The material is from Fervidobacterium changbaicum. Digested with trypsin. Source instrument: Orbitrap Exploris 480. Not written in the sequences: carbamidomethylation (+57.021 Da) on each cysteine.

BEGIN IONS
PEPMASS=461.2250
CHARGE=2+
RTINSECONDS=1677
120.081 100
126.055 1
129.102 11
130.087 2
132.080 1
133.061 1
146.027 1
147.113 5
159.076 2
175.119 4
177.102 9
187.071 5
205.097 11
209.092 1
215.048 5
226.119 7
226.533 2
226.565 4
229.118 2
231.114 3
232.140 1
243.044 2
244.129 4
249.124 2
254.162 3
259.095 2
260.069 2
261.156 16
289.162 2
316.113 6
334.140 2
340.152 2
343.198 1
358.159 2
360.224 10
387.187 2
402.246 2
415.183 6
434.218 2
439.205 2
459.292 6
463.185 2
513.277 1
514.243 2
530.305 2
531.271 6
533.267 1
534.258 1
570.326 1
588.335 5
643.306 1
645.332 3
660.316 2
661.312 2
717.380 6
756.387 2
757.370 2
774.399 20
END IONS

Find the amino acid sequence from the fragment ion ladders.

Neutral precursor mass: 920.435 Da, from m/z 461.2250 at charge 2+.

y fragments, read from the C-terminus, starting with one water and one proton (19.018):
y1 175.119: +156.101 = R
y2 289.162: +114.043 = N
y3 402.246: +113.084 = L/I
y4 530.305: +128.059 = Q
y5 645.332: +115.027 = D
Taking the last y ion from MH+ leaves 276.11 = a gap that may be E + F (this step gives no order)

From these steps alone: [gap 276.11]DQLNR. Mass does not tell L from I, so L stands for either.

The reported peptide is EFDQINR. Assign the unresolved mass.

EF weighs 276.111, for the gap of 276.11.
The whole peptide comes to 920.435 Da, against 920.435 measured.

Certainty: fairly high, 95%
Fragment ions: 120.081 F immonium; 175.119 y1; 249.124 a2; 289.162 y2; 402.246 y3; 513.277 y4-NH3; 530.305 y4; 645.332 y5
Looks chimeric with: FGEEVVNK/2 at m/z 461.24, with 147.113 y1; 205.097 b2; 261.156 y2; 334.140 b3; 360.224 y3; 459.292 y4; 463.185 b4; 588.335 y5; 717.380 y6; 774.399 y7